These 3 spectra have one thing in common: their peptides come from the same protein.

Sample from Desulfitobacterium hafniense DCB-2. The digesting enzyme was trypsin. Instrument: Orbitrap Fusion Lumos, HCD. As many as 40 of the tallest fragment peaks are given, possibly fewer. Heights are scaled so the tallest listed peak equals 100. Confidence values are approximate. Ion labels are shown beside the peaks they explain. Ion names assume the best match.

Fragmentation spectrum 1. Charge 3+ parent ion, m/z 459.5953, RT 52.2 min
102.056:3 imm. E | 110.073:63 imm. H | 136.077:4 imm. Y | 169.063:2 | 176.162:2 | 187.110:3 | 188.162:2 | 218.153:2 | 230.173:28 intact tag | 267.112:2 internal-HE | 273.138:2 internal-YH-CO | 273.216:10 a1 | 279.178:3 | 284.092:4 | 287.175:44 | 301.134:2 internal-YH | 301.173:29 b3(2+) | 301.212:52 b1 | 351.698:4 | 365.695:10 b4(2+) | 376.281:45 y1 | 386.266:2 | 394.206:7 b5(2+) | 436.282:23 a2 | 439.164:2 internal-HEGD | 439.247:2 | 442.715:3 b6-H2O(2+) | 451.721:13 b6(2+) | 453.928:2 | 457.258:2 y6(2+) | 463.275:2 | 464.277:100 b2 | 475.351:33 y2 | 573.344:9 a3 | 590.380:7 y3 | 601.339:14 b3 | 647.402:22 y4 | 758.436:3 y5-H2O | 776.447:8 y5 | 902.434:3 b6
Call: [TMT6plex]-AYHEGDVK[TMT6plex]
Confidence: 99%
Runners-up: none

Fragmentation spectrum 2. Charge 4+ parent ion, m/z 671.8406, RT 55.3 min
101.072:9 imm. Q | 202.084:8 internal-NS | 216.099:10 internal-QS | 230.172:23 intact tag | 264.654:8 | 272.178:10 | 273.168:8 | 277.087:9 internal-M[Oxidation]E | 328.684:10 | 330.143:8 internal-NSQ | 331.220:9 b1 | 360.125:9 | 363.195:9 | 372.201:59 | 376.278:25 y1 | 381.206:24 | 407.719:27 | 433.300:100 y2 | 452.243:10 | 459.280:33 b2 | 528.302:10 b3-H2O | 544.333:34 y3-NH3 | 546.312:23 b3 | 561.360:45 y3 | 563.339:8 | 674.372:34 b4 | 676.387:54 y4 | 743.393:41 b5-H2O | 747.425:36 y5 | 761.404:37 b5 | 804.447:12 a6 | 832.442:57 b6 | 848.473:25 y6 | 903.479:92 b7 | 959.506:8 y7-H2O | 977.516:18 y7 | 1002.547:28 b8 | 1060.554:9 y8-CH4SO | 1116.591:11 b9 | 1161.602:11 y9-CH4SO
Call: [TMT6plex]-TQSQSAAVNSQQTM[Oxidation]ETADQGK[TMT6plex]
Confidence: 99%
Runners-up: none

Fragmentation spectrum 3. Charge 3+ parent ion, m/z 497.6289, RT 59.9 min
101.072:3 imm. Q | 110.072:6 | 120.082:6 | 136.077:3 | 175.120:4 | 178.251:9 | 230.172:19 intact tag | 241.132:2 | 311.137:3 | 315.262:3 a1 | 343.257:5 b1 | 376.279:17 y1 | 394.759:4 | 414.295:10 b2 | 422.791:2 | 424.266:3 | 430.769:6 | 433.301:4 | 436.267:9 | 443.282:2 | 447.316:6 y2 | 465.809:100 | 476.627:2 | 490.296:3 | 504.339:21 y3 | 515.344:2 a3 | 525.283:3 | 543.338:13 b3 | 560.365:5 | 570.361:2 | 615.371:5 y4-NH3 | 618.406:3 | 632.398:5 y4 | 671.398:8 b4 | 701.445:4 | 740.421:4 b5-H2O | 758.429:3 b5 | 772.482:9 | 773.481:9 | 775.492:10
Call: [TMT6plex]-LAEQSTQGAK[TMT6plex]
Confidence: 99%
Runners-up: none

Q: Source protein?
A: Methyl-accepting chemotaxis sensory transducer (Dhaf_4430, B8FVN3).

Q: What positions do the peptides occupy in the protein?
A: TQSQSAAVNSQQTMETADQGK (278-298), LAEQSTQGAK (377-386), AYHEGDVK (601-608).

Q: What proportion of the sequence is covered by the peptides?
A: 39 of 641 amino acid residues (6%).